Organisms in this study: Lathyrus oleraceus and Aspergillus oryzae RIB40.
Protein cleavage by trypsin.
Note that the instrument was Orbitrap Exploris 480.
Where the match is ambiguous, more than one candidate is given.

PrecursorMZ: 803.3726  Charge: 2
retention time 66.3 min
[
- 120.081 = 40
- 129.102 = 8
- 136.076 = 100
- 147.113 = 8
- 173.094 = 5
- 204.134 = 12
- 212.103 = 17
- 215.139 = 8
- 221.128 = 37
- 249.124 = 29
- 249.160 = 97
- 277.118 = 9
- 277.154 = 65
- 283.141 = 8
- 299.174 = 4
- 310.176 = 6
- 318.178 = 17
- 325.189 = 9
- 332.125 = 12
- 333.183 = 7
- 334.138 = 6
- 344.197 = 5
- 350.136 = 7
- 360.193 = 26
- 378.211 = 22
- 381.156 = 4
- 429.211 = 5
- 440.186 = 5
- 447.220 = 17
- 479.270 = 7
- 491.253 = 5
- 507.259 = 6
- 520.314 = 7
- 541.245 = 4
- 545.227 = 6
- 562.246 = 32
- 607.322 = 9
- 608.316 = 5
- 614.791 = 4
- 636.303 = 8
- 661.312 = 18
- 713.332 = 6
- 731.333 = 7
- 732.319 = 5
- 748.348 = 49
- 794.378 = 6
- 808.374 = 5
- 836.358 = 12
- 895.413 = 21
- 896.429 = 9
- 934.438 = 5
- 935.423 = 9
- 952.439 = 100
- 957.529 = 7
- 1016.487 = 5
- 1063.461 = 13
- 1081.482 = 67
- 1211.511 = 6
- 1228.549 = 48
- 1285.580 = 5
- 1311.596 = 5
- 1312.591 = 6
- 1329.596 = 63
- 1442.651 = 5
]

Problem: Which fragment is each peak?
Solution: 952.439 = y9+ | 136.076 = imm. Y | 249.160 = a2+ | 1081.482 = y10+ | 277.154 = b2+ | 1329.596 = y12+ | 748.348 = y7+ | 1228.549 = y11+ | 120.081 = imm. F | 221.128 = internal TF-CO | 562.246 = y5+ | 249.124 = internal TF | 360.193 = b3-H2O+ | 895.413 = y8+ | 661.312 = y6+ | 447.220 = y4+ | 318.178 = y3+ | 1063.461 = y10-H2O+ | 204.134 = y2+ | 935.423 = y9-NH3+ | 277.118 = internal FE | 129.102 = y1-H2O+ | 147.113 = y1+ | 215.139 = internal LT | 636.303 = b5-H2O+ | 545.227 = y5-NH3+ | 1211.511 = y11-NH3+ | 794.378 = precursor-H2O++ | 507.259 = b4-H2O+ | 1312.591 = y12-H2O+ 13C | 713.332 = y13-NH3++ | 334.138 = internal FEG | 429.211 = y4-H2O+ | 491.253 = internal LTFE | 1311.596 = y12-H2O+ | 934.438 = y9-H2O+ | 541.245 = y10++

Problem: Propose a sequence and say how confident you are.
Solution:
1. YLTFEGFSVDENGK	99%

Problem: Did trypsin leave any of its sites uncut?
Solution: No site was missed.

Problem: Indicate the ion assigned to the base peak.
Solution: The ion at m/z 952.439 is y9+, corresponding to the last 9 residues (GFSVDENGK), charge 1+.